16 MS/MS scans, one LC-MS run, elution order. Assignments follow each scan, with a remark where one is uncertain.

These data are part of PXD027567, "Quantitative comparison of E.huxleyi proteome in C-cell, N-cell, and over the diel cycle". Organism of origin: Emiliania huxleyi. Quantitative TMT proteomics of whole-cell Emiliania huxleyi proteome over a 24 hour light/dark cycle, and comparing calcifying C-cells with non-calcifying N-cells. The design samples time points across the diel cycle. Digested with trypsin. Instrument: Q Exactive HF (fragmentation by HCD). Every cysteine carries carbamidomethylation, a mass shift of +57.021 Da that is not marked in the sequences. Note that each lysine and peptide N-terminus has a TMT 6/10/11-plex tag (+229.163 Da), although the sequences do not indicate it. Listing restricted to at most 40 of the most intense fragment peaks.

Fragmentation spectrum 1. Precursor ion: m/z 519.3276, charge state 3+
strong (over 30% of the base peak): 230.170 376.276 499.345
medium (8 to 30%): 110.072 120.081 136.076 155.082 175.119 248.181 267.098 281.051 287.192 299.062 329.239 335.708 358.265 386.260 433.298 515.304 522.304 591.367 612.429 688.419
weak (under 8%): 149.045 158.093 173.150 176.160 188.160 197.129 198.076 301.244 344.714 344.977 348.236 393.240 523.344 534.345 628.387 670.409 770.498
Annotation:
- cleaved tag, 230.170
- b1, 287.192
- y5-H2O++, 335.708
- y5++, 344.714
- a2, 358.265
- y1, 376.276
- b2, 386.260
- y6++, 393.240
- y2, 433.298
- b3, 499.345
- y3, 534.345
- y4, 591.367
- b4, 612.429
- y5-H2O, 670.409
- y5, 688.419
- b6, 770.498
ID: GVLLTGPPGTGK with an M+1 precursor
Certainty: 0.99
Mods: only the fixed ones | Matched intensity: 58% | Species: Emiliania huxleyi

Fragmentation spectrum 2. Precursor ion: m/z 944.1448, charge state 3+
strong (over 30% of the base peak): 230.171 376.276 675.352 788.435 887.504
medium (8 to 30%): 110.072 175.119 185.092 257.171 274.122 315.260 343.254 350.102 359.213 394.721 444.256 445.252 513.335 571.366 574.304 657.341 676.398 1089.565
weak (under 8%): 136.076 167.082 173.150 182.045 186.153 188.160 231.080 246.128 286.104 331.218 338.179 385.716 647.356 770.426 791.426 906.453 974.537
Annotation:
- Imm-H, 110.072
- Imm-Y, 136.076
- cleaved tag, 230.171
- int(IC-CO), 246.128
- y2++, 257.171
- int(IC), 274.122
- a1, 331.218
- int(SDM(ox)), 350.102
- b1, 359.213
- y1, 376.276
- y2, 513.335
- b3, 574.304
- a4, 647.356
- b4-H2O, 657.341
- b4, 675.352
- y3, 676.398
- b5-H2O, 770.426
- b5, 788.435
- y4, 791.426
- b6, 887.504
- y5, 906.453
- b7, 974.537
- b8, 1089.565
ID: ETNTLVSDM(ox)TTVICLDDYHK with an M+1 precursor
Certainty: 0.99
Mods: oxidation on M9 | Matched intensity: 74%

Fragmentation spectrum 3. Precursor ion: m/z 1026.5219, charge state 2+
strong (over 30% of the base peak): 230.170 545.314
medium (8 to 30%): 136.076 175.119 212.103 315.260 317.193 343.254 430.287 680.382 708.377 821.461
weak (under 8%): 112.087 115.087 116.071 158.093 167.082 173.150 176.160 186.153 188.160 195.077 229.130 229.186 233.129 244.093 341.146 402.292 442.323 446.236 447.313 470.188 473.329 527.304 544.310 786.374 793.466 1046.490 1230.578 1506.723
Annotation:
- Imm-R-NH3, 112.087
- Imm-Y, 136.076
- y1-NH3, 158.093
- y1, 175.119
- int(PN), 212.103
- y2-NH3, 229.130
- cleaved tag, 230.170
- int(NE), 244.093
- a1, 315.260
- y3, 317.193
- int(PNE), 341.146
- b1, 343.254
- a2, 402.292
- b2, 430.287
- y4, 446.236
- int(PNEE), 470.188
- b3-H2O, 527.304
- b3, 545.314
- a4, 680.382
- b4, 708.377
- y7, 786.374
- a5, 793.466
- b5, 821.461
- y9, 1046.490
- y11, 1230.578
- y13, 1506.723
ID: LSDYLPSPYPNEEAAR with an M+1 precursor
Certainty: 0.99
Mods: only the fixed ones | Matched intensity: 87%

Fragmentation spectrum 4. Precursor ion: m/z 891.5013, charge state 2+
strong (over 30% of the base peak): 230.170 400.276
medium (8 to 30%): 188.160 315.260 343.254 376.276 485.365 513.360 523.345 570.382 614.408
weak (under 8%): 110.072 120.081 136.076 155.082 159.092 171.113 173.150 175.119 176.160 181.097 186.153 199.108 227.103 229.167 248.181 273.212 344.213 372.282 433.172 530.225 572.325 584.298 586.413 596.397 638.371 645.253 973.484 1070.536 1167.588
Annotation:
- Imm-F, 120.081
- Imm-Y, 136.076
- int(PG), 155.082
- int(GL), 171.113
- int(TP-H2O), 181.097
- int(TP), 199.108
- cleaved tag, 230.170
- a1, 315.260
- b1, 343.254
- a2, 372.282
- y1, 376.276
- b2, 400.276
- int(PGYD), 433.172
- a3, 485.365
- b3, 513.360
- y2, 523.345
- int(PPGYD), 530.225
- y8++, 584.298
- a4, 586.413
- b4-H2O, 596.397
- b4, 614.408
- y3, 638.371
- int(PPGYDD), 645.253
- y6, 973.484
- y7, 1070.536
- y8, 1167.588
ID: LGLTPPGYDDFK with an M+1 precursor
Certainty: 0.99
Mods: only the fixed ones | Matched intensity: 84% | Species: Emiliania huxleyi

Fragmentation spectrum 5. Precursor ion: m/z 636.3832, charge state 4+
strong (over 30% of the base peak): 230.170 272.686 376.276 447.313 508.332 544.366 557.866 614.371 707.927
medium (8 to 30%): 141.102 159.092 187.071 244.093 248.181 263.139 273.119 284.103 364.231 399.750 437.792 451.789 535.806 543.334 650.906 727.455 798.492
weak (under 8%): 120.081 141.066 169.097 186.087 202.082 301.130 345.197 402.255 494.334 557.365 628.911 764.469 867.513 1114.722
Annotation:
- int(PA-CO), 141.102
- Imm-W, 159.092
- int(PA), 169.097
- int(AGG), 186.087
- int(GE), 187.071
- cleaved tag, 230.170
- int(GGE), 244.093
- y3++, 272.686
- int(WN), 301.130
- b1, 345.197
- y1, 376.276
- b3++, 402.255
- y2, 447.313
- b4++, 451.789
- b5++, 508.332
- y3, 544.366
- b6++, 557.866
- b7++, 650.906
- b8++, 707.927
- b9++, 764.469
- b6, 1114.722
ID: DKTVIVWNLAGGEGVPAK with an M+1 precursor
Certainty: 0.99
Mods: only the fixed ones | Matched intensity: 72% | Species: Emiliania huxleyi

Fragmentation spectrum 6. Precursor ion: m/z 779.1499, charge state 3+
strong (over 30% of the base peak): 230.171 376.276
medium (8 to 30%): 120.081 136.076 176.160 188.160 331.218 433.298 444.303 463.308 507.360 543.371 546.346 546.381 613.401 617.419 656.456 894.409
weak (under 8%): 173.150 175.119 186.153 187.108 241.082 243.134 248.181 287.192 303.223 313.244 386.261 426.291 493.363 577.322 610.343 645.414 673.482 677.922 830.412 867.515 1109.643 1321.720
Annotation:
- Imm-Y, 136.076
- cleaved tag, 230.171
- int(EL), 243.134
- a1, 303.223
- b1, 331.218
- y1, 376.276
- b2-H2O, 426.291
- y2, 433.298
- b2, 444.303
- b5++, 507.360
- b3, 543.371
- y3, 546.381
- b7++, 613.401
- y4, 617.419
- b4, 656.456
- b8++, 677.922
- y6, 867.515
- y8, 1109.643
- y10, 1321.720
ID: TLVLKPDELSYALGK with an M+1 precursor
Certainty: 0.99
Mods: only the fixed ones | Matched intensity: 66%

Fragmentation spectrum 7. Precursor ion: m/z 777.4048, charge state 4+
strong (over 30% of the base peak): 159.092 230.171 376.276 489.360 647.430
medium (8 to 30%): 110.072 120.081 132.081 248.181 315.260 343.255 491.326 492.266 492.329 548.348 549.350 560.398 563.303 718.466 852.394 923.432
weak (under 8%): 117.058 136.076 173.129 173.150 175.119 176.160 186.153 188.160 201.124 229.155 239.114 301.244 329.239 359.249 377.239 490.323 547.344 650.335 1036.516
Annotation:
- Imm-H, 110.072
- Imm-F, 120.081
- Imm-W, 159.092
- int(IS-CO), 173.129
- int(IS), 201.124
- cleaved tag, 230.171
- int(HT), 239.114
- y1-NH3, 359.249
- y1, 376.276
- b1, 377.239
- y2, 489.360
- b2, 492.266
- y3, 560.398
- b3, 563.303
- y4, 647.430
- b4, 650.335
- y5, 718.466
- b6, 852.394
- b7, 923.432
- b8, 1036.516
ID: FDASSDAISIDEVHTAQANWASAIK with an M+1 precursor
Certainty: 0.98
Mods: only the fixed ones | Matched intensity: 75%

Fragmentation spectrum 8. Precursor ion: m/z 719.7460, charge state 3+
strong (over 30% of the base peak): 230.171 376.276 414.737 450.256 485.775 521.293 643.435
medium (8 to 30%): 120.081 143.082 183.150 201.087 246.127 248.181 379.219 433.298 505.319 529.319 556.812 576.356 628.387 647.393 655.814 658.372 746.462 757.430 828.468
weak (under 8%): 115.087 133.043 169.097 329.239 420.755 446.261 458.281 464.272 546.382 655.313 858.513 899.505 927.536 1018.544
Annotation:
- cleaved tag, 230.171
- y1, 376.276
- b2, 458.281
- y2, 505.319
- y3, 576.356
- y4, 647.393
ID: DLLAYYQSRVAAAEK with an M+1 precursor
Certainty: 0.75
Competing matches: another sequence or form, 0.25

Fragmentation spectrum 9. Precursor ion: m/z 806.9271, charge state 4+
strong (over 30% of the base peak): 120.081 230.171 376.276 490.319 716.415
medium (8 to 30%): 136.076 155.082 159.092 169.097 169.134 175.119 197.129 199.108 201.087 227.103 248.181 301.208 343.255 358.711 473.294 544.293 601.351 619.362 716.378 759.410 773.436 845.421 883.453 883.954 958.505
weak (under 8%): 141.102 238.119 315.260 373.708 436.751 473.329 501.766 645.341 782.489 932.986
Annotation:
- Imm-F, 120.081
- int(PA-CO), 141.102
- int(GP), 155.082
- int(PA), 169.097
- int(VP-CO), 169.134
- int(VP), 197.129
- int(PE-CO), 199.108
- int(AE), 201.087
- int(PE), 227.103
- cleaved tag, 230.171
- b1, 301.208
- y4++, 358.711
- y1, 376.276
- y2-NH3, 473.294
- y2, 490.319
- b3, 544.293
- y3-H2O, 601.351
- y3, 619.362
- b4, 645.341
- b5, 716.378
- y4, 716.415
- y5, 773.436
- b6, 845.421
- b13++, 883.453
- b13++ iso1, 883.954
- b14++, 932.986
- b7, 958.505
ID: AQDTAELFFEDLRVPASAM(ox)LGPENK with an M+1 precursor
Certainty: 0.98
Mods: oxidation on M19 | Matched intensity: 82%

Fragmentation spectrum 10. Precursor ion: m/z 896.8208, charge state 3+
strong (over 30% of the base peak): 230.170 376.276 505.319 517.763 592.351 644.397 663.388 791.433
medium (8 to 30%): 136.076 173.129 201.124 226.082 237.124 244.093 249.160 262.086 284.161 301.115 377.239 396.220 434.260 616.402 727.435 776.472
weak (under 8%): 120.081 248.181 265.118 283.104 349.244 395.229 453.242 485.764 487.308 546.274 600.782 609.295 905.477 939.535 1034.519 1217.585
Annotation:
- Imm-F, 120.081
- Imm-Y, 136.076
- int(LS-CO), 173.129
- int(LS), 201.124
- int(NE-H2O), 226.082
- cleaved tag, 230.170
- int(TY-CO), 237.124
- int(NE), 244.093
- int(M(ox)N), 262.086
- int(TY), 265.118
- int(NEG-H2O), 283.104
- int(NEG), 301.115
- a1, 349.244
- y1, 376.276
- b1, 377.239
- b2, 434.260
- y2-H2O, 487.308
- y2, 505.319
- y3, 592.351
- a4, 616.402
- b4, 644.397
- y4, 663.388
- b5-CH4SO, 727.435
- y5, 776.472
- b5, 791.433
- b6, 905.477
- y6, 939.535
- b7, 1034.519
- b10-H2O, 1217.585
ID: FGPIM(ox)NEGGSVLSLTYIASEK with an M+1 precursor
Certainty: 0.99
Mods: oxidation on M5 | Matched intensity: 86% | Species: Emiliania huxleyi

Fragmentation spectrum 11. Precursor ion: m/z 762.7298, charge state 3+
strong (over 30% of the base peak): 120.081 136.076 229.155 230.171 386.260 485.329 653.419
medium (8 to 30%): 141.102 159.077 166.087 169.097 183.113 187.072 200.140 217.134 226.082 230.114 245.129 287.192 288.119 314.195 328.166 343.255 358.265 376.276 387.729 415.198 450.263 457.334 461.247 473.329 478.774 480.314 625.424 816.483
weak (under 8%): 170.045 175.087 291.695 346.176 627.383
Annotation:
- Imm-F, 120.081
- Imm-Y, 136.076
- int(PA-CO), 141.102
- int(TG), 159.077
- y1, 166.087
- int(PA), 169.097
- int(GE), 187.072
- int(PF-CO), 217.134
- int(TQ), 230.114
- cleaved tag, 230.171
- int(PF), 245.129
- b1, 287.192
- int(TGE), 288.119
- int(PFT-H2O), 328.166
- int(PFT), 346.176
- a2, 358.265
- b2, 386.260
- a3, 457.334
- b3, 485.329
- a5, 625.424
- b5, 653.419
- b6, 816.483
ID: GVVPAYTGEVM(ox)APFTQNIF
Certainty: 0.75
Competing matches: another sequence or form, 0.25

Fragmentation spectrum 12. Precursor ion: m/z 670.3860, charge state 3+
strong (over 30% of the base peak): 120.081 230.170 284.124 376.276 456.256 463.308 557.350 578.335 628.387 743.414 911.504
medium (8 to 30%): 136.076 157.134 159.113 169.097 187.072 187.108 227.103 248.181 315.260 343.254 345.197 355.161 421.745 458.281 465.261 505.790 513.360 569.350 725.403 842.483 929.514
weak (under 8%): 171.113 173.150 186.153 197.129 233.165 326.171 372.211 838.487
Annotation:
- Imm-F, 120.081
- int(VS-CO), 159.113
- int(VS-H2O), 169.097
- int(VA), 171.113
- int(AD), 187.072
- int(VS), 187.108
- cleaved tag, 230.170
- b1, 345.197
- y1, 376.276
- b2, 458.281
- y2, 463.308
- b3, 557.350
- y3, 578.335
- b4, 628.387
- y4, 725.403
- b5, 743.414
- y5, 838.487
- b6, 842.483
- b7-H2O, 911.504
- b7, 929.514
ID: DLVADVSVAALFDSK with an M+1 precursor
Certainty: 0.99
Mods: only the fixed ones | Matched intensity: 70%

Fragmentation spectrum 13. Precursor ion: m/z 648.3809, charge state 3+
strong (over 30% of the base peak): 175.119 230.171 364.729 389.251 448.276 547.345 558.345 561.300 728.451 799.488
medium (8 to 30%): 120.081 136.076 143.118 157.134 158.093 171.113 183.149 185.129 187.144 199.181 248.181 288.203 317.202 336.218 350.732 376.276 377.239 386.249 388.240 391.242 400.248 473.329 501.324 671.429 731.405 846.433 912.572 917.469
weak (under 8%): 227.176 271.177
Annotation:
- int(IG-CO), 143.118
- int(AI-CO), 157.134
- y1-NH3, 158.093
- int(IG), 171.113
- y1, 175.119
- int(AI), 185.129
- int(LL-CO), 199.181
- int(LL), 227.176
- cleaved tag, 230.171
- y2-NH3, 271.177
- y2, 288.203
- b1, 317.202
- b2, 388.240
- y3, 389.251
- a3, 473.329
- b3, 501.324
- b4, 558.345
- y5, 561.300
- b5, 671.429
- b6, 728.451
- y7, 731.405
- b7, 799.488
- y8, 846.433
- b8, 912.572
- y9, 917.469
ID: SAIGIGALLADGLGDTIR with an M+1 precursor
Certainty: 0.99
Mods: only the fixed ones | Matched intensity: 67%

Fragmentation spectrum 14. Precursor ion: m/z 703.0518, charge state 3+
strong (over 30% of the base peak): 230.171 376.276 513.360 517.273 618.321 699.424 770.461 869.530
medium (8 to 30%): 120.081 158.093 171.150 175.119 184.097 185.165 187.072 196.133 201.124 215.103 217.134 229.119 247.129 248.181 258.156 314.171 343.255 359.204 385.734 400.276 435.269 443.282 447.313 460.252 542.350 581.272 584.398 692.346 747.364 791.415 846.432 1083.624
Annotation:
- y1-NH3, 158.093
- y1, 175.119
- int(AD), 187.072
- int(DL-CO), 201.124
- int(VD), 215.103
- int(DL), 229.119
- cleaved tag, 230.171
- y2-CH4SO, 258.156
- int(VVD), 314.171
- b1, 343.255
- y3-CH4SO, 359.204
- b2, 400.276
- y4-CH4SO, 460.252
- b3, 513.360
- y5-CH4SO, 517.273
- y5, 581.272
- b4, 584.398
- y6-CH4SO, 618.321
- b5, 699.424
- y7-CH4SO, 747.364
- b6, 770.461
- y8-CH4SO, 846.432
- b7, 869.530
- b9, 1083.624
ID: LGLADAVVDLVETGTTM(ox)R with an M+1 precursor
Certainty: 0.99
Mods: oxidation on M17 | Matched intensity: 74%

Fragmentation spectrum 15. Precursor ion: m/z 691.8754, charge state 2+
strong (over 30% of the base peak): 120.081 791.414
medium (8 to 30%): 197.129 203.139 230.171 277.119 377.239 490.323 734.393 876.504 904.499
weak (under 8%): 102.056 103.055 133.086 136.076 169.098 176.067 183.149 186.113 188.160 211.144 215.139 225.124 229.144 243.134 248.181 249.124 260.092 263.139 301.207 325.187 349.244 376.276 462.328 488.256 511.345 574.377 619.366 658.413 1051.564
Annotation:
- Imm-E, 102.056
- Imm-F, 120.081
- y2, 203.139
- int(LE-CO), 215.139
- int(LE-H2O), 225.124
- cleaved tag, 230.171
- int(LE), 243.134
- int(FE-CO), 249.124
- int(FE), 277.119
- a1, 349.244
- b1, 377.239
- a2, 462.328
- b2, 490.323
- b3, 619.366
- b4, 734.393
- b5, 791.414
- a6, 876.504
- b6, 904.499
- b7, 1051.564
ID: FLEDGLFEIA
Certainty: 0.99
Mods: only the fixed ones | Matched intensity: 78% | Peptide ends: one end was not made by the enzyme

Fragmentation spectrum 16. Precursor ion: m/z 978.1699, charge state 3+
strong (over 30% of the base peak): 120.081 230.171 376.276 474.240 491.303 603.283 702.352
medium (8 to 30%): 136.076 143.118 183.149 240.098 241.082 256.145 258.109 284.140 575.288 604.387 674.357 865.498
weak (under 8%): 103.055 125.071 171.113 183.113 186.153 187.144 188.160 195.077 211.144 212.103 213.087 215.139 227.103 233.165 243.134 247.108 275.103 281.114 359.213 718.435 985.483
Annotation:
- Imm-F, 120.081
- Imm-Y, 136.076
- int(GI-CO), 143.118
- int(GI), 171.113
- int(TL-CO), 187.144
- int(TL), 215.139
- cleaved tag, 230.171
- int(EQ-H2O), 240.098
- int(IE), 243.134
- int(PW-CO), 256.145
- int(EQ), 258.109
- int(PW), 284.140
- b1, 359.213
- y1, 376.276
- b2, 474.240
- y2, 491.303
- a3, 575.288
- b3, 603.283
- y3, 604.387
- a4, 674.357
- b4, 702.352
- y4, 718.435
- y5, 865.498
- b6, 985.483
ID: EDEVPWFGIEQEYTLFNLDK with an M+2 precursor
Certainty: 0.98
Mods: only the fixed ones | Matched intensity: 86%